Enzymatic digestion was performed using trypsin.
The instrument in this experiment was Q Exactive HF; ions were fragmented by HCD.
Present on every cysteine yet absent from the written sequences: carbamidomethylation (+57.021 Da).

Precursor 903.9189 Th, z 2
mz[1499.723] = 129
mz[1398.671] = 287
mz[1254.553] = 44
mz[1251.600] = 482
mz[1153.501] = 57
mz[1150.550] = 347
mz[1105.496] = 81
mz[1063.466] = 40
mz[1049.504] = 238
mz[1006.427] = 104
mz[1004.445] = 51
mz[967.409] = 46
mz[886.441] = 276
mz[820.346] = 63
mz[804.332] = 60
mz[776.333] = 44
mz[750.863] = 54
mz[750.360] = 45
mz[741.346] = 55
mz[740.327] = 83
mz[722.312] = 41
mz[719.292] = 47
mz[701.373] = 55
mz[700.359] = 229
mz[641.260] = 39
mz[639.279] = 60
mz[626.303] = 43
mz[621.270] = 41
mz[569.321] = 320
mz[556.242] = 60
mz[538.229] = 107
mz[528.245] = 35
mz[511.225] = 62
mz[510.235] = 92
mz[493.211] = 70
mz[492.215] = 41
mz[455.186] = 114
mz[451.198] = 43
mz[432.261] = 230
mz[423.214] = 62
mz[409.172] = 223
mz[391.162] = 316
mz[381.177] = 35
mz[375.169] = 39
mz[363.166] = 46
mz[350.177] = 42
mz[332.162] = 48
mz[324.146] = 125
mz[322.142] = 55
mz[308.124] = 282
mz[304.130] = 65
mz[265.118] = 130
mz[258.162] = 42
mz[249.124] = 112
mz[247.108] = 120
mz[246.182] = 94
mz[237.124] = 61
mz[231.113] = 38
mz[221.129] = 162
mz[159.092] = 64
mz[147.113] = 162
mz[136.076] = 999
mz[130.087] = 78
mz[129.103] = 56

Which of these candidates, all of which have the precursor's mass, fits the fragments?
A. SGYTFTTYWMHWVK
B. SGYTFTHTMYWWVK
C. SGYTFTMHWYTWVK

A fits best.

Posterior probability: 99%
Assignments: 129.103 -> y1-H2O; 130.087 -> y1-NH3; 136.076 -> immonium Y; 147.113 -> y1; 159.092 -> immonium W; 221.129 -> internal-TF-CO; 231.113 -> internal-TF-H2O; 237.124 -> internal-YT-CO; 246.182 -> y2; 247.108 -> internal-YT-H2O; 249.124 -> internal-TF; 265.118 -> internal-YT; 304.130 -> internal-GYT-H2O; 308.124 -> b3; 322.142 -> internal-GYT; 324.146 -> internal-HW; 381.177 -> a4; 391.162 -> b4-H2O; 409.172 -> b4; 423.214 -> internal-HWV; 432.261 -> y3; 451.198 -> internal-TYW; 455.186 -> internal-WMH; 528.245 -> a5; 538.229 -> b5-H2O; 556.242 -> b5; 569.321 -> y4; 626.303 -> y9++; 639.279 -> b6-H2O; 700.359 -> y5; 740.327 -> b7-H2O; 750.360 -> y11++; 750.863 -> y11++ isotope; 886.441 -> y6; 1049.504 -> y7; 1150.550 -> y8; 1251.600 -> y9; 1398.671 -> y10; 1499.723 -> y11